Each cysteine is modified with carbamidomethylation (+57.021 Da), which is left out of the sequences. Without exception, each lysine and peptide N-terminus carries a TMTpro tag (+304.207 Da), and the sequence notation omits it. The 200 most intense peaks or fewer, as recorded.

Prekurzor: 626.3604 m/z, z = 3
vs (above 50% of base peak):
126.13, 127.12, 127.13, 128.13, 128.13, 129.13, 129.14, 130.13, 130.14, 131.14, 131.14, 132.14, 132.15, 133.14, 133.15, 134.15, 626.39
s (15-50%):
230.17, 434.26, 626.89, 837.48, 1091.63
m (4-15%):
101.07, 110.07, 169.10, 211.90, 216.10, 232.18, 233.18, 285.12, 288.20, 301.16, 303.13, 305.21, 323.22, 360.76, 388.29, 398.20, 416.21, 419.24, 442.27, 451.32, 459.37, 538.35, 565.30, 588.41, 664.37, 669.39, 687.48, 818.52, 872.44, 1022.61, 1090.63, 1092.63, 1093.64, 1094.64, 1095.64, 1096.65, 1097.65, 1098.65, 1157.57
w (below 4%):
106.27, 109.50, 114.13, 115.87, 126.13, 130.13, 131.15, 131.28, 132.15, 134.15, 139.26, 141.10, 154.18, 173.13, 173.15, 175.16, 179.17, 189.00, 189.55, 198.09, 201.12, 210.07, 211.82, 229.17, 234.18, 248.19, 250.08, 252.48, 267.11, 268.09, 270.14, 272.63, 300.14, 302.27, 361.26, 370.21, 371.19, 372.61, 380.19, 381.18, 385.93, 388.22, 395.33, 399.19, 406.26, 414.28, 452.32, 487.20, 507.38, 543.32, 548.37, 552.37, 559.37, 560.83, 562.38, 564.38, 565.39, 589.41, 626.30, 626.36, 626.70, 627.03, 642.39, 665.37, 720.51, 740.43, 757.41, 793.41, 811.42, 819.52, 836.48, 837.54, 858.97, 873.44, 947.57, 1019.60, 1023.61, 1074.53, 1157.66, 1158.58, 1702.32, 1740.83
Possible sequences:
* HTVDDGLDIRK (very likely)
Modified residues: only the fixed ones | Chemical formula: C69[13C]14H139N19[15N]4O25 | Calculated monoisotopic mass: 1876.0664 Da | Share of listed intensity explained: 71% | Backbone bonds with an ion: 7 of 10 | Protein: Cullin-associated NEDD8-dissociated protein 1 (CAND1, Q86VP6) | Protein positions: 1073-1083 | Species: Homo sapiens | Order taken from the database: G6-D8, I9-R10
Ions assigned: 110.07 = imm(H), 126.13 = reporter ion, 126.13 = reporter ion, 127.12 = reporter ion, 127.13 = reporter ion, 128.13 = reporter ion, 128.13 = reporter ion, 129.13 = reporter ion, 129.14 = reporter ion, 130.13 = reporter ion, 130.13 = reporter ion, 130.14 = reporter ion, 131.14 = reporter ion, 131.14 = reporter ion, 131.15 = reporter ion, 132.14 = reporter ion, 132.15 = reporter ion, 132.15 = reporter ion, 133.14 = reporter ion, 133.15 = reporter ion, 134.15 = reporter ion, 134.15 = reporter ion, 305.21 = cleaved tag, 360.76 = y(3)++, 361.26 = y(3)++ 13C, 370.21 = b(4)-H2O++, 414.28 = a(1), 442.27 = b(1), 451.32 = y(1), 452.32 = y(1) 13C, 543.32 = b(2), 560.83 = y(7)++, 589.41 = y(2)-H2O, 626.36 = precursor+++, 626.70 = precursor+++ 13C, 627.03 = precursor+++ 13C2, 642.39 = b(3), 720.51 = y(3), 757.41 = b(4), 872.44 = b(5), 873.44 = b(5) 13C, 1157.57 = b(8), 1158.58 = b(8) 13C

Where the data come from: Taxon: Homo sapiens. The study asks how cancer-associated fibroblasts make EML4-ALK-driven non-small cell lung cancer cells resistant to ALK kinase inhibitors. Cell-type-specific labelling with amino acid precursors (CTAP) was combined with TMTpro 16-plex expression proteomics to compare cancer cells in monoculture and in coculture with fibroblasts, treated with vehicle (DMSO) or an ALK inhibitor, with 4 replicates each. All runs here are high-pH fractions of one multiplexed pool. The sample: run type: fraction series; extract: whole proteome (no phospho-enrichment); tmt channels: vehicle (DMSO) or ALK inhibitor (AL1), monoculture or coculture with fibroblasts, 4 replicates each; fraction: 11. Digestion protease: trypsin. The measurements used Q Exactive as the mass spectrometer and HCD for fragmentation.